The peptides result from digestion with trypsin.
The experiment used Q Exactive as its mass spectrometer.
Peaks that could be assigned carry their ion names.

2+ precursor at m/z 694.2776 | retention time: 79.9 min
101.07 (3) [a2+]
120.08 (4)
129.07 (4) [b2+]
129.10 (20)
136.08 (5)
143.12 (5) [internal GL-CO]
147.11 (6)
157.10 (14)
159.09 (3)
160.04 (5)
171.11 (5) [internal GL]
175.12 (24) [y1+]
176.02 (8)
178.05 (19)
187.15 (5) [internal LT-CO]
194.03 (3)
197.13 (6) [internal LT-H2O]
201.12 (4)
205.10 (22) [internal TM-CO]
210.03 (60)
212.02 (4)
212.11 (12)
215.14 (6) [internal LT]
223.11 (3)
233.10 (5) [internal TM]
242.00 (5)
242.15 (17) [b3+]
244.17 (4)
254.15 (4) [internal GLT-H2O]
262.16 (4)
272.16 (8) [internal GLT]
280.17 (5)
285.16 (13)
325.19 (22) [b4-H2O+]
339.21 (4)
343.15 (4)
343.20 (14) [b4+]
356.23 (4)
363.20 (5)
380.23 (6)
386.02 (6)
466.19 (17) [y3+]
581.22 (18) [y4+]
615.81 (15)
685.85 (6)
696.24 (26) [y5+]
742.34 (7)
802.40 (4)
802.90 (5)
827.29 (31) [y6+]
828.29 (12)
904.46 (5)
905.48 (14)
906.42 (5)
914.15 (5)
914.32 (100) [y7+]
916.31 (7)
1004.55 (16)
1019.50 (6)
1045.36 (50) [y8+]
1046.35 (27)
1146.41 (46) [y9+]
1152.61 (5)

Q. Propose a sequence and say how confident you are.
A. AGLTMSMDDC(cam)MR [0.99]